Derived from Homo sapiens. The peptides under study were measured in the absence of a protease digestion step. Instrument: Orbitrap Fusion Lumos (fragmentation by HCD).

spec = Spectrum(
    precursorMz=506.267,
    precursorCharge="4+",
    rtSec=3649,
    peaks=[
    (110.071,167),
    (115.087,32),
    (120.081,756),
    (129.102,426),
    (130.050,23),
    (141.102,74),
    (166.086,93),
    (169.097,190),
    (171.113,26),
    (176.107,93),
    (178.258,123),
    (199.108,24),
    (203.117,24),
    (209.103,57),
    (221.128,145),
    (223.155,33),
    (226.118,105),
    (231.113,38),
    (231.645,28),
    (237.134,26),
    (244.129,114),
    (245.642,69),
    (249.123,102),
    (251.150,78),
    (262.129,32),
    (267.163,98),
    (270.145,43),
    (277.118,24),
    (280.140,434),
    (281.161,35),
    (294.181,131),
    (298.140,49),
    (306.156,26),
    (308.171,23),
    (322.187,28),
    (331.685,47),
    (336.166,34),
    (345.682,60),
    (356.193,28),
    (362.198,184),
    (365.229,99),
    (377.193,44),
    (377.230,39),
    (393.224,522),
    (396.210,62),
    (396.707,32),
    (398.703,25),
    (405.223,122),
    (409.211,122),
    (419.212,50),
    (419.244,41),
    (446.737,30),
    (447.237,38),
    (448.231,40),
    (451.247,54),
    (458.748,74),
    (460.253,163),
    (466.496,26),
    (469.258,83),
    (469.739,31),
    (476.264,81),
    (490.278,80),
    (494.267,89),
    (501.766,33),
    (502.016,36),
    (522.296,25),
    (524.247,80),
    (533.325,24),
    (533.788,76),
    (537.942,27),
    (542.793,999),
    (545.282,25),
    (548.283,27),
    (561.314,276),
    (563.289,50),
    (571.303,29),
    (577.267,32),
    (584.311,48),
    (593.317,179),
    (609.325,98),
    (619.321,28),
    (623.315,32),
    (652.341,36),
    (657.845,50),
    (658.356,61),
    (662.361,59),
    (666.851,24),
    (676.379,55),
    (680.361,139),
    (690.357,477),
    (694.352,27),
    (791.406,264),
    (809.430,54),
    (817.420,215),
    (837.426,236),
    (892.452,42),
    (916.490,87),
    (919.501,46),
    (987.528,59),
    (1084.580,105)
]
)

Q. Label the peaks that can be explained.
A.
  110.071 imm. H
  115.087 a2
  120.081 imm. F
  141.102 internal-PA-CO
  166.086 y1
  169.097 internal-PA
  171.113 internal-AV
  199.108 internal-TP
  209.103 internal-AH
  221.128 internal-FT-CO
  223.155 internal-HL-CO
  231.113 internal-FT-H2O
  237.134 internal-VH
  244.129 internal-DK
  245.642 b5²⁺
  249.123 internal-FT
  251.150 internal-HL
  262.129 b3-H2O
  270.145 internal-TPA
  277.118 internal-EF
  280.140 b3
  281.161 b6²⁺
  294.181 y2
  298.140 internal-PAE
  308.171 internal-AVH
  322.187 internal-AHL
  345.682 b7²⁺
  362.198 y10³⁺
  365.229 a4
  393.224 b4
  405.223 internal-PAVH
  409.211 y3
  419.212 b8²⁺
  448.231 b13³⁺
  458.748 y8²⁺
  469.739 b9²⁺
  476.264 internal-PAVHA
  490.278 b5
  494.267 y9²⁺
  501.766 p-H2O⁴⁺
  502.016 p-H2O⁴⁺ M+1
  522.296 y4
  533.788 y10-H2O²⁺
  542.793 y10²⁺
  561.314 b6
  563.289 internal-PAVHAS
  584.311 y11-H2O²⁺
  593.317 y11²⁺
  609.325 y5
  657.845 y12-H2O²⁺
  662.361 a7
  666.851 y12²⁺
  680.361 y6
  690.357 b7
  809.430 a8
  817.420 y7
  837.426 b8
  916.490 y8
  987.528 y9
  1084.580 y10

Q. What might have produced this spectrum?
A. AAHLPAEFTPAVHASLDKF [almost certain]

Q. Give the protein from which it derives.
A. Hemoglobin subunit alpha (HBA1, P69905), residues 111 to 129.

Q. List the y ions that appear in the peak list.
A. y1, y2, y3, y4, y5, y6, y7, y8, y9, y10, y11 and y12.

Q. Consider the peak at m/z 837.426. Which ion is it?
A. The peak at m/z 837.426 is b8: the first 8 residues (AAHLPAEF), charge 1+.

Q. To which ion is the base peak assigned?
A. The ion y10²⁺ accounts for m/z 542.793: the last 10 residues (PAVHASLDKF), charge 2+.